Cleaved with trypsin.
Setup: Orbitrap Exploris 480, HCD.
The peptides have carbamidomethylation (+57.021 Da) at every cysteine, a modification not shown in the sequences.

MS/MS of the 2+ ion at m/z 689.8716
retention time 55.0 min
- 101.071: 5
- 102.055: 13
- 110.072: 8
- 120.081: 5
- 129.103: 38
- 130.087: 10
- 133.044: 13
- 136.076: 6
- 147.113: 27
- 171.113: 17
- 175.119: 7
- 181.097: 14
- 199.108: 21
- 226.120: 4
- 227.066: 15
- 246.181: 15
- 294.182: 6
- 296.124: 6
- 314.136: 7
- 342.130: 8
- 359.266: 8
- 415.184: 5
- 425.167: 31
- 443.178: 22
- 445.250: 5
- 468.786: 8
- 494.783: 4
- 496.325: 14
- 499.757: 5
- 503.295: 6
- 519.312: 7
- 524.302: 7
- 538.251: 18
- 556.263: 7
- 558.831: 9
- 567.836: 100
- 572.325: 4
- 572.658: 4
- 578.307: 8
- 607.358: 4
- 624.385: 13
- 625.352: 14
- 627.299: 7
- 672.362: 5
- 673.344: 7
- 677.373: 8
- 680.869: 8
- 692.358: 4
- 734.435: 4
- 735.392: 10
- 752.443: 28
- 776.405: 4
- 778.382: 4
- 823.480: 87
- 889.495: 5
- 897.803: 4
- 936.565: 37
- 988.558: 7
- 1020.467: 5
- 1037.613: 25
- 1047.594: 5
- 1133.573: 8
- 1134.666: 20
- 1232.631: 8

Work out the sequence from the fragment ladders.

The precursor, m/z 689.8716 with charge state 2+, has neutral mass 1377.729 Da.

y ions read from the C-terminal end; the starting point is water plus a proton (19.018):
y1 147.113: +128.095 = K
y2 246.181: +99.068 = V
y3 359.266: +113.085 = L/I
y4 496.325: +137.059 = H
y5 624.385: +128.060 = Q
y6 752.443: +128.058 = Q
y7 823.480: +71.037 = A
y8 936.565: +113.085 = L/I
y9 1037.613: +101.048 = T
y10 1134.666: +97.053 = P
From the last y ion to the intact peptide (MH+): 244.07 = a gap that fits D + E, or M(+15.99) + P (order open)

Series: b; read from: N-terminus; start: a proton (1.007):
b ion 342.130: +341.123 = residues left unassigned
b ion 443.178: +101.048 = T
b ion 556.263: +113.085 = L/I
b ion 627.299: +71.036 = A
b ion 1232.631: +605.332 = residues left unassigned
MH+ minus water minus the last b ion: 128.09 = K

Together the steps give <gap 244.07>PTLAQQHLVK, with each open stretch written as its mass. L stands for leucine or isoleucine, which have the same mass.

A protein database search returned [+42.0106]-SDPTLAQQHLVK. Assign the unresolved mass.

[+42.0106]-SD accounts for the 244.07 gap (calc. 244.070).
Total: 1377.725 Da calculated, 1377.729 Da from the precursor.

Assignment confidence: secure, 99%
Ion assignments:
101.071	imm. Q
102.055	a1
110.072	imm. H
129.103	y1-H2O
130.087	y1-NH3
147.113	y1
171.113	internal PT-CO
181.097	internal PT-H2O
199.108	internal PT
227.066	b2-H2O
246.181	y2
314.136	a3
342.130	b3
359.266	y3
415.184	a4
425.167	b4-H2O
443.178	b4
468.786	y8++
496.325	y4
519.312	y9++
538.251	b5-H2O
556.263	b5
558.831	y10-H2O++
567.836	y10++
607.358	y5-NH3
624.385	y5
625.352	y11++
627.299	b6
680.869	p-H2O++
752.443	y6
823.480	y7
936.565	y8
1037.613	y9
1134.666	y10
1232.631	b11